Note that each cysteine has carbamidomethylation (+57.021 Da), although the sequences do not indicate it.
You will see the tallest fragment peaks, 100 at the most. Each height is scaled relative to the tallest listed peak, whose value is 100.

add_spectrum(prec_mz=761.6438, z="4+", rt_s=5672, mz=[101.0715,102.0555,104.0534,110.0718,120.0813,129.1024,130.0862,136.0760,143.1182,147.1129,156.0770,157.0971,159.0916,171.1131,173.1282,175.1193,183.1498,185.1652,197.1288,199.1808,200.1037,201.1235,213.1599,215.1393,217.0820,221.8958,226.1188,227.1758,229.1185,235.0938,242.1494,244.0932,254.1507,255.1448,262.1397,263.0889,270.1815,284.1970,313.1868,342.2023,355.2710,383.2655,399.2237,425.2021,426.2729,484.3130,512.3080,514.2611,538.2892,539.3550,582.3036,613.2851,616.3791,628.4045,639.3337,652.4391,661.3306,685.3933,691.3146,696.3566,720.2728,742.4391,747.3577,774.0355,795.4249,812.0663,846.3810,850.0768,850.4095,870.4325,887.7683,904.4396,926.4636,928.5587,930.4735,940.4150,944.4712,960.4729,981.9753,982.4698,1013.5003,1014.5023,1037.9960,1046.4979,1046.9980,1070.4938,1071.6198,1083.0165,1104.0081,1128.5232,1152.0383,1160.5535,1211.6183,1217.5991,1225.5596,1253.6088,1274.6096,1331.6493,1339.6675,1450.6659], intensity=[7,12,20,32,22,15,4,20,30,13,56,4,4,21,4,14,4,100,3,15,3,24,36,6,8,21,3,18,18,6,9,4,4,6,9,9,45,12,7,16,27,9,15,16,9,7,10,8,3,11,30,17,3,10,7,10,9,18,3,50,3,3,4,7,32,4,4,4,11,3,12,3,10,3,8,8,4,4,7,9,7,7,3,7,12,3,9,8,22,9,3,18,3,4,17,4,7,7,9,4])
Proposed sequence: LVGILDILDEENRLPQPSDQHFTSAVH
Probability: 99%
Modifications: none; Elemental formula: C134H211N37O44; Matched intensity: 47%; Bonds covered: 14 of 26; Source protein: Unconventional myosin-VI (MYO6, Q9UM54); Location: 522-548; Measured neutral mass: 3042.546 Da; Order not shown by the fragments: L1-V2, D6-I7, E11-L14, P15-Q16, P17-H21, T23-A25
What each peak is:
  101.0715 imm Q
  102.0555 imm E
  110.0718 imm H
  120.0813 imm F
  156.0770 y1
  185.1652 a2
  213.1599 b2
  255.1448 y2
  270.1815 b3
  284.1970 internal GIL
  342.2023 internal ILD
  355.2710 a4
  383.2655 b4
  399.2237 internal GILD
  514.2611 y5
  613.2851 y11++
  661.3306 y6
  774.0355 y20+++
  850.0768 y22+++
  850.4095 y22+++ M+1
  887.7683 y23+++
  930.4735 b25+++
  944.4712 y25+++
  981.9753 y17++
  982.4698 y17++ M+1
  1046.4979 y18++
  1046.9980 y18++ M+1
  1104.0081 y19++
  1152.0383 y20-NH3++
  1160.5535 y20++
  1225.5596 y11
  1274.6096 y22++
  1450.6659 y13

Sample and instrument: The origin of the sample is Homo sapiens. Recorded for this sample: material: kidney tissue; method: LC-MS/MS, Q Exactive HF. Frag. method: HCD.